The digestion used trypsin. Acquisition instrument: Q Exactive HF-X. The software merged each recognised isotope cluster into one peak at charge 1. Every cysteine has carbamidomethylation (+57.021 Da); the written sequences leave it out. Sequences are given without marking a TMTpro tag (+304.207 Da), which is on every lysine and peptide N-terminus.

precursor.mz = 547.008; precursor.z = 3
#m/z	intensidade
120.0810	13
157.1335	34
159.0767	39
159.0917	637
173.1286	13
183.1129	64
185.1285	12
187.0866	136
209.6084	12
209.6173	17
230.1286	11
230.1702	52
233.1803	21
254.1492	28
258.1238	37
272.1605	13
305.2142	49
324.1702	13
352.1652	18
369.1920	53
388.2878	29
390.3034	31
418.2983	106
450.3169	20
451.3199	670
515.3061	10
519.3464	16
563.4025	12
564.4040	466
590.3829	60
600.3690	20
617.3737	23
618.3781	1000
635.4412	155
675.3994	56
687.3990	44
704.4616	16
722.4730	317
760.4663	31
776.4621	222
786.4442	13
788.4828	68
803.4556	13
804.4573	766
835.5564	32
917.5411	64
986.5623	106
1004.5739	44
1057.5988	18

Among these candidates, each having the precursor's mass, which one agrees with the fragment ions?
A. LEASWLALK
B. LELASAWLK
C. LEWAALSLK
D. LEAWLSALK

Pick D, LEAWLSALK.

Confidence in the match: 99%
Fragment assignments:
mz,ion
618.3781,b3
804.4573,b4
451.3199,y1
159.0917,immonium W
564.4040,y2
722.4730,y4
776.4621,a4
635.4412,y3
986.5623,b6-H2O
418.2983,b1
917.5411,b5
590.3829,a3
305.2142,whole tag
1004.5739,b6
159.0767,int. SA
258.1238,int. AW
157.1335,int. AL-CO
835.5564,y5
390.3034,a1
254.1492,int. LSA-H2O
600.3690,b3-H2O
1057.5988,b7-H2O
519.3464,a2
704.4616,y4-H2O
786.4442,b4-H2O
272.1605,int. LSA
185.1285,int. AL
230.1286,int. AW-CO